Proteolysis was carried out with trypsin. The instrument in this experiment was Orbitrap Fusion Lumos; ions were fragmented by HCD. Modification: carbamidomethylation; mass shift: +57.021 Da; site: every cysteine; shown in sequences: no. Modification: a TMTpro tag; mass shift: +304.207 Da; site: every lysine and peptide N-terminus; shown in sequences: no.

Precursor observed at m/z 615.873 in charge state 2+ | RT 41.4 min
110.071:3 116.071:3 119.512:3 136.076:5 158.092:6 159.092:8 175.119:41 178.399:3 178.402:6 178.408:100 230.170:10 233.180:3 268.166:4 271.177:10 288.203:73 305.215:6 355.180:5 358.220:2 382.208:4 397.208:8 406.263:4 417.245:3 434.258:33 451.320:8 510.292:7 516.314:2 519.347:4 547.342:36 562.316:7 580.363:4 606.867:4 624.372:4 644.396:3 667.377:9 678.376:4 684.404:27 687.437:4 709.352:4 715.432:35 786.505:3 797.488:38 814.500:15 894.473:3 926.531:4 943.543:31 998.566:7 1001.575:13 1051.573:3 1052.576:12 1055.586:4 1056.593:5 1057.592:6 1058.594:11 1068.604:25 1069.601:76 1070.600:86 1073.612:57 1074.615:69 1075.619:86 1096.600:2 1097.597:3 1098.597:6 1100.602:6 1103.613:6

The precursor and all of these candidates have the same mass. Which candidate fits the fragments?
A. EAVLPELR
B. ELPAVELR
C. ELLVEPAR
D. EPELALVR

Choose B, ELPAVELR. Per candidate, the matched b and y ions number 7 for A, 12 for B, 5 for C and 3 for D.

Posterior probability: 99%
Ions assigned: 158.09 = y1-17, 175.12 = y1, 268.17 = internal-PAV, 271.18 = y2-17, 288.20 = y2, 305.22 = intact tag, 397.21 = internal-PAVE, 406.26 = a1, 417.25 = y3, 434.26 = b1, 510.29 = internal-PAVEL, 516.31 = y4, 519.35 = a2, 547.34 = b2, 606.87 = precursor-18^2, 644.40 = b3, 667.38 = y6-17, 684.40 = y6, 687.44 = a4, 715.43 = b4, 786.51 = a5, 797.49 = y7, 814.50 = b5, 943.54 = b6